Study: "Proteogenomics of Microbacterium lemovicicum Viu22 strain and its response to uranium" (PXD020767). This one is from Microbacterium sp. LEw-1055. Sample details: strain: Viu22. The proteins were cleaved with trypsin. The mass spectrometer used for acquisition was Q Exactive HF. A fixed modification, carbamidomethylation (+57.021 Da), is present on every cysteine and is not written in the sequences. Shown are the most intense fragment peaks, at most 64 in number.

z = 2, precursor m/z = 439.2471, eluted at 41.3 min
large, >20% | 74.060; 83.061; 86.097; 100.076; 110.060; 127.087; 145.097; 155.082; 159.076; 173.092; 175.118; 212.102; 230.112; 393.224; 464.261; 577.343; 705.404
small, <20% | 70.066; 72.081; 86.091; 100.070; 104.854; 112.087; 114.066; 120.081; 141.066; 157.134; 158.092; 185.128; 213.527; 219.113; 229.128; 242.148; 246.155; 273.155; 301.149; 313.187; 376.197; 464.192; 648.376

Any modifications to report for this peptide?
No modification to report.

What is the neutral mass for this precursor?
Neutral mass: 876.480 Da; formula: (m/z − 1.00728) × 2.

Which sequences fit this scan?
ATGALAFAR
Estimated probability: 0.99
Alternatives: none close

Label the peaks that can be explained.
imm T	74.060
imm L/I	86.097
imm R-17	112.087
imm F	120.081
int TG-18	141.066
a2	145.097
b2-18	155.082
int AL-28	157.134
y1-17	158.092
int TG	159.076
b2	173.092
y1	175.118
int AL	185.128
b3-18	212.102
int AF	219.113
y2-17	229.128
b3	230.112
int GAL	242.148
y2	246.155
a4	273.155
b4	301.149
int GALA	313.187
y3-17	376.197
y3	393.224
y4	464.261
y5	577.343
y6	648.376
y7	705.404

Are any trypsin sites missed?
None.

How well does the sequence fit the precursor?
The calculated value is m/z 439.2482, and the resulting error is -2.4 ppm.

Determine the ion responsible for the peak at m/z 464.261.
m/z 464.261 corresponds to y4, i.e. the last 4 residues (AFAR), charge 1+.